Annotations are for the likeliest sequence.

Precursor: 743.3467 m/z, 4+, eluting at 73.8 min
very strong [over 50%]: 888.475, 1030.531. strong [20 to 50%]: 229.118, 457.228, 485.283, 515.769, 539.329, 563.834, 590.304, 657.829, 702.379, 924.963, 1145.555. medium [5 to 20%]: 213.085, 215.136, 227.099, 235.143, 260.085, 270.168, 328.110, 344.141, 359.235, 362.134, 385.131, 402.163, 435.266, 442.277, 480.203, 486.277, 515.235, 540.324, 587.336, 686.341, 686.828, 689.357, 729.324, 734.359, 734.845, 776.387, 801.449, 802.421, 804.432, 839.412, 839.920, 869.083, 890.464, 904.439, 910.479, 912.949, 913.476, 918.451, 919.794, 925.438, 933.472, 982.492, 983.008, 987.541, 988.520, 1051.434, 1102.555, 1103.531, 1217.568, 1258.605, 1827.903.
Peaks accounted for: 442.277: y4, 539.329: y5, 270.168: y5^2+, 904.439: y8, 260.085: b3, 402.163: b5
Matches:
  SGDAAIVDM(+15.99)VPGKPM(+15.99)CVESFSDYPPLGR	60%
Measured neutral mass: 2969.358 Da
Probably co-isolated: LDIDPETITWQR (2+, m/z 743.88): 229.118: b2, 457.228: b4, 590.304: y4, 804.432: y6, 933.472: y7, 1030.531: y8, 1145.555: y9

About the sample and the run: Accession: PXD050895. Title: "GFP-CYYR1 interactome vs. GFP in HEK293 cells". Species sampled: Homo sapiens. Recorded for this sample: strain: HEK293; material: cell lysate; extract: GFP-Trap affinity pull-down. The peptides result from digestion with trypsin. Run on Q Exactive HF-X, fragmented with HCD.